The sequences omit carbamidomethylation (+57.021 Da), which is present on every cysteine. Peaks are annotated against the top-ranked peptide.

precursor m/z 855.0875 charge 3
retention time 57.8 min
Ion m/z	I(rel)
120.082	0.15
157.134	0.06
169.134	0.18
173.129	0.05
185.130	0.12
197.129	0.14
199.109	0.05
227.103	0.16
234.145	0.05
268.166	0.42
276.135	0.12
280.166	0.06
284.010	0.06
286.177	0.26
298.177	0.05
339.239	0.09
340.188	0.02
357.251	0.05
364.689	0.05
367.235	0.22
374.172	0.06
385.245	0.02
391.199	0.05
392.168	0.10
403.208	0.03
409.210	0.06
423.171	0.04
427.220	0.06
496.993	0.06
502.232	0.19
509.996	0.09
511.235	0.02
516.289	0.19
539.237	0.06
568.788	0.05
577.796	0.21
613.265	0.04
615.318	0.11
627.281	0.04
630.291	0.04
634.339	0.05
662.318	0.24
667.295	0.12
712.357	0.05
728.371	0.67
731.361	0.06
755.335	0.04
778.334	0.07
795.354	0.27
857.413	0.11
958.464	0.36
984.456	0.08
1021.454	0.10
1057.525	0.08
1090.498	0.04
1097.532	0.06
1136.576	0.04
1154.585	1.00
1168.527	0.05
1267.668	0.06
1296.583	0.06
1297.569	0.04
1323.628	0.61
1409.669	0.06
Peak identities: 403.208 [y3 +NNR], 516.289 [y4 +I], 728.371 [y6 +PD], 364.689 [y6 2+], 857.413 [y7 +E], 958.464 [y8 +T], 1057.525 [y9 +V], 1154.585 [y10 +P], 577.796 [y10 2+], 1267.668 [y11 +L], 634.339 [y11 2+], 392.168 [b3 +MLM[+15.9949]], 539.237 [b4 +F], 667.295 [b5 +Q], 795.354 [b6 +Q], 1021.454 [b8 +PE], 1168.527 [b9 +F], 1296.583 [b10 +Q], 1409.669 [b11 +L], 1136.576 [y10-H2O], 568.788 [y10-H2O 2+], 731.361 [b6-CH4SO], 778.334 [b6-NH3], 169.134 [internal PV-CO], 197.129 [internal PV], 199.109 [internal PE-CO], 227.103 [internal PE], 276.135 [internal FQ], 280.166 [internal PVT-H2O], 298.177 [internal PVT], 374.172 [internal PEF], 423.171 [internal M[+15.9949]FQ], 427.220 [internal PVTE], 502.232 [internal QPEF], 615.318 [internal PEFQL], 120.082 [immonium F]
Sequence: MLM[+15.9949]FQQPEFQLPVTEPDINNR (70%) or M[+15.9949]LMFQQPEFQLPVTEPDINNR (30%)
The doubt is over which residue is modified.
Species: Homo sapiens
Measured neutral mass: 2562.241 Da

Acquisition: The sample derives from Homo sapiens. Fragmented by HCD.